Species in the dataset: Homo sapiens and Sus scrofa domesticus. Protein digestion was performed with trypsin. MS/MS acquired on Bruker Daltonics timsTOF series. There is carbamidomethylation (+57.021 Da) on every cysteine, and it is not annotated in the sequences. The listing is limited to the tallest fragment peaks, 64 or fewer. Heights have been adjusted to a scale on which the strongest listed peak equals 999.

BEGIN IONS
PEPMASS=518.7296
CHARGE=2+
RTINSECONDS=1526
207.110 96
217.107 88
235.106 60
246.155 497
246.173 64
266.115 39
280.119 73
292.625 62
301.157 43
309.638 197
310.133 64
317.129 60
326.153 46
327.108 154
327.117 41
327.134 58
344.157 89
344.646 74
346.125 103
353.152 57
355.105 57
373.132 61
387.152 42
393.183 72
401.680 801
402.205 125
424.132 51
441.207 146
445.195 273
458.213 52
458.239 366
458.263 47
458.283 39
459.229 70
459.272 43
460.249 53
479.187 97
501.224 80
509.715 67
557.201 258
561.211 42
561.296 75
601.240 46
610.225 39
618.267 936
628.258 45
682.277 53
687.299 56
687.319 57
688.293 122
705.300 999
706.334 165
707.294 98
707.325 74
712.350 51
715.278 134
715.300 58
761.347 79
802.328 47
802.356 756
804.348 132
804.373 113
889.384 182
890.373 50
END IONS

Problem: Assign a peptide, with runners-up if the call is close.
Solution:
- FSPSCPDAR, probability 99%

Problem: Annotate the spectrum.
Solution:
m/z 207.110: a2
m/z 235.106: b2
m/z 246.155: y2
m/z 309.638: y5++
m/z 344.157: y3-NH3
m/z 344.646: y6-NH3++
m/z 353.152: y6++
m/z 401.680: y7++
m/z 441.207: y4-NH3
m/z 445.195: y8++
m/z 458.239: y4
m/z 557.201: internal PSCPD
m/z 561.211: b5-H2O
m/z 601.240: y5-NH3
m/z 618.267: y5
m/z 687.299: y6-H2O
m/z 705.300: y6
m/z 802.356: y7
m/z 889.384: y8

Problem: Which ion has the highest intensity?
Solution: The peak at m/z 705.300 is assigned to y6, which represents the last 6 residues (SCPDAR), charge 1+.

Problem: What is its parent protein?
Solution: Mucin 5AC, oligomeric mucus/gel-forming (MUC5AC, A0A8W4FM62, Sus scrofa), residues 1029 to 1037; it is shared, with other genes numbering 14.

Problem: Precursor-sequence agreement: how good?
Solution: The m/z should be 518.7295 in theory, so the error is +0.3 ppm.

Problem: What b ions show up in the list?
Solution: b2.